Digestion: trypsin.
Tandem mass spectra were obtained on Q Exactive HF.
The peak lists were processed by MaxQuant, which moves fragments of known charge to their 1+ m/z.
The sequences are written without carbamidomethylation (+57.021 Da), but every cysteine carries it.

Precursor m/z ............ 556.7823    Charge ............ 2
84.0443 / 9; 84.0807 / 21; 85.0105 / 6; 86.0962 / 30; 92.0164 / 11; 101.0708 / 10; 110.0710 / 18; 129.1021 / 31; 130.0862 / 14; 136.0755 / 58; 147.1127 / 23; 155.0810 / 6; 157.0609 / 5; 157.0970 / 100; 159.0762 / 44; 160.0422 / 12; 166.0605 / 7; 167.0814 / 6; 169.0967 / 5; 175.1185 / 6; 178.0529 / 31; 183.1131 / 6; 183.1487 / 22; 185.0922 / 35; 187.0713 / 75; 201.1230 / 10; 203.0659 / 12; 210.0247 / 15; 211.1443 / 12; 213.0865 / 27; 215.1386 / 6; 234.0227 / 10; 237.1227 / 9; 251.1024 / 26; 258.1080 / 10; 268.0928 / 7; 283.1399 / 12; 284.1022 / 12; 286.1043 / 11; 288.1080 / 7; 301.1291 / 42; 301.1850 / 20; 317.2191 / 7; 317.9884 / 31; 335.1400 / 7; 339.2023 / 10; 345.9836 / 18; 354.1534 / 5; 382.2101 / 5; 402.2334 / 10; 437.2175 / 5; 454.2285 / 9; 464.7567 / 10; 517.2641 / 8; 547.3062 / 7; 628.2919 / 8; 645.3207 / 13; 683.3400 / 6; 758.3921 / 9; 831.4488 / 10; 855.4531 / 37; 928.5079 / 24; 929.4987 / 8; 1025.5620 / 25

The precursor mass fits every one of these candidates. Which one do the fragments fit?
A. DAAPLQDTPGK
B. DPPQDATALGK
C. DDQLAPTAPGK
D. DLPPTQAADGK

Choose A, DAAPLQDTPGK.

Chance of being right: 0.99
Fragment annotation: 84.0443 immonium Q-NH3, 84.0807 immonium K-NH3, 86.0962 immonium L/I, 101.0708 immonium Q, 129.1021 y1-H2O, 130.0862 y1-NH3, 147.1127 y1, 159.0762 a2, 187.0713 b2, 258.1080 b3, 301.1850 y3, 339.2023 internal PLQ, 402.2334 y4, 454.2285 internal PLQD, 517.2641 y5, 628.2919 y6-NH3, 645.3207 y6, 758.3921 y7, 855.4531 y8